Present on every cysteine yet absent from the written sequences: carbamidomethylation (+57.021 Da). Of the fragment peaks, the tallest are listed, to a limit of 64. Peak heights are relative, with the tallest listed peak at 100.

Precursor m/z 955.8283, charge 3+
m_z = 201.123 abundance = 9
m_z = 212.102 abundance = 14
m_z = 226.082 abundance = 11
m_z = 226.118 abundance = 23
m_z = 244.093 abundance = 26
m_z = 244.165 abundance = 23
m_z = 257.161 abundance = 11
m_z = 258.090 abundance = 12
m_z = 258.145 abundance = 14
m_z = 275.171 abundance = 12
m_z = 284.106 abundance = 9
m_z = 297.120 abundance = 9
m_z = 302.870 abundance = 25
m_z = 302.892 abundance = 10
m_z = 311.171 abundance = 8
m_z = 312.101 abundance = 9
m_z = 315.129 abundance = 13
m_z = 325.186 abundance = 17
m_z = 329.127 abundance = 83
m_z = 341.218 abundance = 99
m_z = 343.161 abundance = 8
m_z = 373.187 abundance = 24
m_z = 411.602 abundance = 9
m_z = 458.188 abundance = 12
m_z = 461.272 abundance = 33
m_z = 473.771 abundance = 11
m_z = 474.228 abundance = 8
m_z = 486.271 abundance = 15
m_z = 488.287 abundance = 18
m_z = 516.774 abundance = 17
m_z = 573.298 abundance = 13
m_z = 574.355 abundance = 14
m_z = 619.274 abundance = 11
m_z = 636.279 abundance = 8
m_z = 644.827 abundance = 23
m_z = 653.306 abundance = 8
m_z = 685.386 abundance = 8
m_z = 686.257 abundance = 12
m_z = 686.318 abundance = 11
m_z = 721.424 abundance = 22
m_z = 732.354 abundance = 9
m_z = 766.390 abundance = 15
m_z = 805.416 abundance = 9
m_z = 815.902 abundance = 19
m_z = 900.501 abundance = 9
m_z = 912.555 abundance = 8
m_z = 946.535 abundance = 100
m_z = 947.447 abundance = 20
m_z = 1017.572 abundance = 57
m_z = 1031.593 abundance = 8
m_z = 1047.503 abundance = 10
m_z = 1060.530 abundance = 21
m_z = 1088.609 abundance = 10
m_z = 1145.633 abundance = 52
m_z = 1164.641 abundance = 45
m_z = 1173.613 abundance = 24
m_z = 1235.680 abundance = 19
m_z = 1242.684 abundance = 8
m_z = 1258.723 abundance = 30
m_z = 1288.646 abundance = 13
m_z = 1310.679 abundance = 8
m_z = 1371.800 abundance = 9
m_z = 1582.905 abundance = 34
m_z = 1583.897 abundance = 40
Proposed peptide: AGLSLKDM[Oxidation]DLIDVNEAFAPQFLSVQK 0.99
Modified residues: oxidation on M8
Theoretical neutral mass: 2864.4630 Da
Share of listed intensity explained: 43%
Backbone bonds with an ion: 13 of 25
Protein match: 3-ketoacyl-CoA thiolase, mitochondrial (Acaa2, Q8BWT1)
Measured neutral mass: 2864.463 Da
Order not shown by the fragments: A1-D7, M8-D9, V13-E15, P19-Q20, S23-V24, Q25-K26
Assignments: {"y2-18": 257.16, "y2-17": 258.15, "y2": 275.17, "internal-NEA-18": 297.12, "b4-18": 311.17, "internal-NEA": 315.13, "internal-VNE": 343.16, "internal-PQF": 373.19, "internal-DVNE": 458.19, "y4": 461.27, "y8^2": 473.77, "b9^2": 474.23, "internal-PQFL": 486.27, "y5": 574.36, "b12^2": 644.83, "b7": 685.39, "y6": 721.42, "b15^2": 815.90, "y8": 946.54, "b9": 947.45, "y9": 1017.57, "b10": 1060.53, "y10": 1164.64, "b11": 1173.61, "y11": 1235.68, "b12": 1288.65}
Apparently also in the isolation window: CPAPNLLGGPSVFIFPPK/2 at m/z 956.01, with y2 244.17, b2 258.09, b3 329.13, y3 341.22, y4 488.29, b6 653.31, b7 766.39, y9 1031.59, y10 1088.61, y11 1145.63, y12 1258.72, y13 1371.80, y15 1582.91

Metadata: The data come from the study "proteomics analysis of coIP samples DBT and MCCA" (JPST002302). organism=Mus musculus. Digested with trypsin. MS/MS on Q Exactive, fragmentation by HCD.